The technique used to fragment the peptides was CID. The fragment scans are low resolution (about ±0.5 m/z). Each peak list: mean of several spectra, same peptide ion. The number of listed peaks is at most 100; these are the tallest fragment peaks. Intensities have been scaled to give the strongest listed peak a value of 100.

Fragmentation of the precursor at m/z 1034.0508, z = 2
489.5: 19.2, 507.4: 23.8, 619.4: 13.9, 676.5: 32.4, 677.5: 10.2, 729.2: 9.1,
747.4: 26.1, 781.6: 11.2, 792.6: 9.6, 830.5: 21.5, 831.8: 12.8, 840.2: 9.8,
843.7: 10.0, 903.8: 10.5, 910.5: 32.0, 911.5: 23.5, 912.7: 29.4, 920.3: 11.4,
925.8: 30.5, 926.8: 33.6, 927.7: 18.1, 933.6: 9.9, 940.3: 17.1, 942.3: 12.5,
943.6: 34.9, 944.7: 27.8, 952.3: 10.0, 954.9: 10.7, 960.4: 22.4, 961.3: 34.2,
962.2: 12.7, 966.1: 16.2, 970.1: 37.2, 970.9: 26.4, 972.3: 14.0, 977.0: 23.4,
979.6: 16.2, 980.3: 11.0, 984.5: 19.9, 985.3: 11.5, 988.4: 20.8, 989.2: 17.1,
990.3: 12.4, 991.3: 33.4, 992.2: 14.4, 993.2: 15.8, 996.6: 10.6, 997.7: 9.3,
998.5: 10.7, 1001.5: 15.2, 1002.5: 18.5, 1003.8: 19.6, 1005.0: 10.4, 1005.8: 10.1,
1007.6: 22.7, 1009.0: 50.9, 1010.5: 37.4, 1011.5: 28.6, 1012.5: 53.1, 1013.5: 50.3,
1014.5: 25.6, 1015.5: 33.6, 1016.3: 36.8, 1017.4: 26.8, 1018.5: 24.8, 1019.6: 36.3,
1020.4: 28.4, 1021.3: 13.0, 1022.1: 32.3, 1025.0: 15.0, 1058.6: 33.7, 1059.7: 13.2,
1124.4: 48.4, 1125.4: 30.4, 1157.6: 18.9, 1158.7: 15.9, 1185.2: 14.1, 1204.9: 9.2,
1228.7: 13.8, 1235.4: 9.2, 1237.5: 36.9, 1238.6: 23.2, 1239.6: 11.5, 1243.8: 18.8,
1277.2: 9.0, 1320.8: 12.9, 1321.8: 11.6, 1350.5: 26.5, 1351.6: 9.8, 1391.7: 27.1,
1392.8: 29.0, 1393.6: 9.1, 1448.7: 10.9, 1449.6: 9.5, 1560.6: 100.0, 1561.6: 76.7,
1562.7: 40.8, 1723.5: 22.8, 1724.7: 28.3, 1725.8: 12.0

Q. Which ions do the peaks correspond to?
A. {"b4+": 507.4, "y5+ or y11++": 619.4, "y7+": 747.4, "b7+": 830.5, "y8+": 910.5, "y8+ isotope": 911.5, "y16++": 926.8, "b8+": 943.6, "precursor-H2O++": 1025.0, "b9+": 1058.6, "b9+ isotope": 1059.7, "y10+": 1124.4, "y10+ isotope": 1125.4, "b10+": 1157.6, "b10+ isotope": 1158.7, "y11+": 1237.5, "y11+ isotope": 1238.6, "b11+": 1320.8, "b11+ isotope": 1321.8, "y12+": 1350.5, "y12+ isotope": 1351.6, "b12+": 1391.7, "b12+ isotope": 1392.8, "b13+": 1448.7, "b13+ isotope": 1449.6, "y14+": 1560.6, "y14+ isotope": 1561.6}

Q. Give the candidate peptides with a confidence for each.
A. SKKYPLLIDVYAGPC[+57.0215]SQK - confident